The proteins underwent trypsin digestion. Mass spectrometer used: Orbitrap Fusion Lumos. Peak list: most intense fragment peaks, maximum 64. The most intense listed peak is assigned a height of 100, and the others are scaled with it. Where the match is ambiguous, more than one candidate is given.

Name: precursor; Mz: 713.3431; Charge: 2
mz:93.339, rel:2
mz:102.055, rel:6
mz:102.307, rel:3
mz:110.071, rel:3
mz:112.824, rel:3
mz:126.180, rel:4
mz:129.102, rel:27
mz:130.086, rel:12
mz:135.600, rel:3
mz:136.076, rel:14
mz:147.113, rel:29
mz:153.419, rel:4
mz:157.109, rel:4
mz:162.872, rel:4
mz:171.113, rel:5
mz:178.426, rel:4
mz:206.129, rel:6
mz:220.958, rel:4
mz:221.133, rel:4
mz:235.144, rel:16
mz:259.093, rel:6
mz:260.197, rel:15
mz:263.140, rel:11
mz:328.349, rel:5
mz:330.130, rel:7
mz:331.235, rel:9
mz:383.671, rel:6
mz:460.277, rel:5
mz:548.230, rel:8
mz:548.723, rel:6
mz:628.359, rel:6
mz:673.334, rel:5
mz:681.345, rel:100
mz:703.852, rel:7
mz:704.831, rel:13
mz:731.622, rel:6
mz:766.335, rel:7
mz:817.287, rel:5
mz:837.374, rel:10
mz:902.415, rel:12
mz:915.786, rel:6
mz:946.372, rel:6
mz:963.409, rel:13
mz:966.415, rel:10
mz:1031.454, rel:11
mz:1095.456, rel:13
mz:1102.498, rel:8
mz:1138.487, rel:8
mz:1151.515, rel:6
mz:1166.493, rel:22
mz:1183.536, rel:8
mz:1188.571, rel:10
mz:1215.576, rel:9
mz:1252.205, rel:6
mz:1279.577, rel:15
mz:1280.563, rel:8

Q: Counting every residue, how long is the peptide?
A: It contains 12 residues.

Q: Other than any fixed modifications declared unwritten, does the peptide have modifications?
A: Yes - oxidation on M4.

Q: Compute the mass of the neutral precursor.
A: Evaluating 2 × (m/z − 1.00728) gives 1424.672 Da.

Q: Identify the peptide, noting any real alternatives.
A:
1) RYNM(ox)NAAEEALK (0.99)

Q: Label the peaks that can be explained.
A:
imm E 102.055
y1-H2O 129.102
y1-NH3 130.086
imm Y 136.076
y1 147.113
y2 260.197
internal AEE 330.130
y3 331.235
b6(2+) 383.671
y4 460.277
b9(2+) 548.230
parent-CH4SO(2+) 681.345
parent-NH3(2+) 704.831
b6 766.335
b7 837.374
b8-CH4SO 902.415
b8 966.415
b9-CH4SO 1031.454
b9 1095.456
b10-CH4SO 1102.498
b10 1166.493
b11-CH4SO 1215.576
b11 1279.577

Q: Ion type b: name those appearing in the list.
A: b6, b7, b8, b9, b10 and b11.

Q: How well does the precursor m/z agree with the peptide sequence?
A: The computed m/z is 713.3432; the error is therefore -0.1 ppm.

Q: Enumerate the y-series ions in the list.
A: y1, y2, y3 and y4.

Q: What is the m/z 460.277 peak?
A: The m/z 460.277 peak is y4, meaning the last 4 residues (EALK), charge 1+.